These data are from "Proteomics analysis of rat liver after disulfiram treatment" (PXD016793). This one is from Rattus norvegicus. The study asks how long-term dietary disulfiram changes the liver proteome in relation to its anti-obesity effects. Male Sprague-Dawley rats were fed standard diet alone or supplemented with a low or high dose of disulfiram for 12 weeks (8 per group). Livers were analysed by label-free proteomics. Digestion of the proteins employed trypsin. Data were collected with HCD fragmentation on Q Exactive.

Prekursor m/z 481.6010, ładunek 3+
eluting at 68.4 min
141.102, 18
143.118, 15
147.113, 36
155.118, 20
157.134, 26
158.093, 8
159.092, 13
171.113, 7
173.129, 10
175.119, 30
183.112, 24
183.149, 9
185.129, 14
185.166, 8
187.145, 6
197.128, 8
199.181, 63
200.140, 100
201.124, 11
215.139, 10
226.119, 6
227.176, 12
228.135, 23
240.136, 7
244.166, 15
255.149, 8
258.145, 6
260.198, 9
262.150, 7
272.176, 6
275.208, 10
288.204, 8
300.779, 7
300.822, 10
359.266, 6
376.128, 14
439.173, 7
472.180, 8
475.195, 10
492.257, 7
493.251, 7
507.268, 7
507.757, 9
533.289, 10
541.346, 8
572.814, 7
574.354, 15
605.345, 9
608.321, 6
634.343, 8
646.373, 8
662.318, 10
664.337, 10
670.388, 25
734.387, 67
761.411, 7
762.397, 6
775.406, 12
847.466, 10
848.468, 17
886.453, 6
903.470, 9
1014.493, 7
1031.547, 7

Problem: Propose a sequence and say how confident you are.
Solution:
* NIAIQQELEKEK (99%)

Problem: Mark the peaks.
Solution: 200.140: a2+; 147.113: y1+; 228.135: b2+; 775.406: y6+; 533.289: y4+; 903.470: y7+; 507.757: y8-NH3++; 646.373: y5+; 507.268: y8-H2O++; 1031.547: y8+; 1014.493: y8-NH3+; 572.814: y9++; 258.145: y2-H2O+; 886.453: y7-NH3+; 608.321: y10++